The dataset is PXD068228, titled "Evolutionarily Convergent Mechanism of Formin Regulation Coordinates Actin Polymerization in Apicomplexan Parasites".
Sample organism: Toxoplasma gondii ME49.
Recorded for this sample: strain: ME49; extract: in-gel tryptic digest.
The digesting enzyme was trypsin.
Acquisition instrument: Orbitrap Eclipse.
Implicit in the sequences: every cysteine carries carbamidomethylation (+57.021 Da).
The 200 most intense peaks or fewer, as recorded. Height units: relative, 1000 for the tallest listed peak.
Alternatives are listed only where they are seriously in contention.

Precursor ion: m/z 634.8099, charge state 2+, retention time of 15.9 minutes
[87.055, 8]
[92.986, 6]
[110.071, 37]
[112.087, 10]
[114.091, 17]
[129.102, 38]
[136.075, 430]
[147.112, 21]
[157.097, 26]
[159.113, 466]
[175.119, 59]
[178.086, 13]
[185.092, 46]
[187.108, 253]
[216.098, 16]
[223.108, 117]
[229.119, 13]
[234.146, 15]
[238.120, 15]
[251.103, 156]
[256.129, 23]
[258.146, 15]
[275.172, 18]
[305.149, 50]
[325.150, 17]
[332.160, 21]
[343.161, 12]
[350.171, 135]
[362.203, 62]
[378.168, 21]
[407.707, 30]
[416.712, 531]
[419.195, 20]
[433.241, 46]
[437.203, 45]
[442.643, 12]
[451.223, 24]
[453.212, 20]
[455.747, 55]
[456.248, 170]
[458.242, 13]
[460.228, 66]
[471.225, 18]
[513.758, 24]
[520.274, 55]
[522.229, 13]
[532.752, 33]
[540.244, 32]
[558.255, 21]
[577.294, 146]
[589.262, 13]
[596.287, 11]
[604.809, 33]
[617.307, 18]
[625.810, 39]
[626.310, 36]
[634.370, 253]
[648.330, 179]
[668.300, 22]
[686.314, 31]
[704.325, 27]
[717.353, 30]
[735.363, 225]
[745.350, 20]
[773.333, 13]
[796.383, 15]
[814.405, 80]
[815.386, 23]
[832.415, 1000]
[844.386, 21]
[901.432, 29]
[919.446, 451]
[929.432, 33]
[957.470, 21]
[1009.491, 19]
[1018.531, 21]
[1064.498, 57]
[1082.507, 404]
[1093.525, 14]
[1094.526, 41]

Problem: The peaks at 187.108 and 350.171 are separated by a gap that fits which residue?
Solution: They sit 163.063 apart, and that matches tyrosine (Y) (residue mass 163.063).

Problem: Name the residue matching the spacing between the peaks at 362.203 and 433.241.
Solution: gap=71.038; residue=alanine (A); residue mass=71.037

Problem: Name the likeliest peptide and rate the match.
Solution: SVYSPSAGSASQK - 0.99

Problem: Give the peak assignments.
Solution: 129.102 = y1-H2O, 136.075 = imm. Y, 147.112 = y1, 157.097 = int(SP-CO), 159.113 = a2, 185.092 = int(SP), 187.108 = b2, 216.098 = int(SQ), 223.108 = int(YS-CO), 238.120 = int(PSA-H2O), 251.103 = int(YS), 256.129 = int(PSA), 258.146 = y2-NH3, 275.172 = y2, 332.160 = b3-H2O, 343.161 = int(SPSA), 350.171 = b3, 362.203 = y3, 407.707 = y9-H2O^2, 416.712 = y9^2, 419.195 = b4-H2O, 433.241 = y4, 437.203 = b4, 451.223 = y10-H2O^2, 460.228 = y10^2, 520.274 = y5, 532.752 = y11-H2O^2, 577.294 = y6, 625.810 = precursor-H2O^2, 626.310 = precursor-H2O^2 iso1, 648.330 = y7, 717.353 = y8-H2O, 735.363 = y8, 814.405 = y9-H2O, 815.386 = y9-NH3, 832.415 = y9, 901.432 = y10-H2O, 919.446 = y10, 1064.498 = y11-H2O, 1082.507 = y11